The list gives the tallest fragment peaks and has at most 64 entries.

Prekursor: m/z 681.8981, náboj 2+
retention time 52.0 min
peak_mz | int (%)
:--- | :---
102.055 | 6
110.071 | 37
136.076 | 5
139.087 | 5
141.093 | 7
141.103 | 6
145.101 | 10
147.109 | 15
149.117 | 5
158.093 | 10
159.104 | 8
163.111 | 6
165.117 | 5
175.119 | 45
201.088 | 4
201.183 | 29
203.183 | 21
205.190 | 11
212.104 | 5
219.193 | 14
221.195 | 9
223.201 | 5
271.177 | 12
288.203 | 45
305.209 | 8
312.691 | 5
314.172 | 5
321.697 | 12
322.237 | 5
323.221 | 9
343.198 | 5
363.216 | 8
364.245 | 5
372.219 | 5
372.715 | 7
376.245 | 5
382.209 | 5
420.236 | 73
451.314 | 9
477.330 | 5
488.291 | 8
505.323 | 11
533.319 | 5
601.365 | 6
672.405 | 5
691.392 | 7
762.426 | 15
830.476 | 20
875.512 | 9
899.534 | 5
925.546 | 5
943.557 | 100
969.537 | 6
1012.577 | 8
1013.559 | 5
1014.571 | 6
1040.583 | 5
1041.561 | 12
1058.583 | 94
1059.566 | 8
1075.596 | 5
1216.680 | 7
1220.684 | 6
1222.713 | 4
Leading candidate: (+304.21)-N(+0.98)LGTALAELR (prob. 0.99)
Chemical formula: C52[13C]7H103N16[15N]O19
Theoretical neutral mass: 1361.7821 Da
Share of listed intensity explained: 46%
Order not fixed by the main ion series: G3-T4, A7-E8
Peak annotations:
immonium E: 102.055
y1-NH3: 158.093
y1: 175.119
int(AE): 201.088
y2-NH3: 271.177
y2: 288.203
int(LAE): 314.172
int(LGTA): 343.198
b1: 420.236
a2: 505.323
b2: 533.319
y5: 601.365
y6: 672.405
b4: 691.392
b5: 762.426
y8: 830.476
b6: 875.512
y9-H2O: 925.546
y9: 943.557
b8: 1075.596

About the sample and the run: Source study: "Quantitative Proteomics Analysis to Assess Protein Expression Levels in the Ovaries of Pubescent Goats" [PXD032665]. The sample was prepared from Capra hircus. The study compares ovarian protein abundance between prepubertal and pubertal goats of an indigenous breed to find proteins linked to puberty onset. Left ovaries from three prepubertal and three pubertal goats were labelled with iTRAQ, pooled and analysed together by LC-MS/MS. The sample: strain: Anhui white goat; material: ovary; itraq mix: prepubertal and pubertal ovaries. The protease used was trypsin. Mass spectrometer used: Q Exactive HF.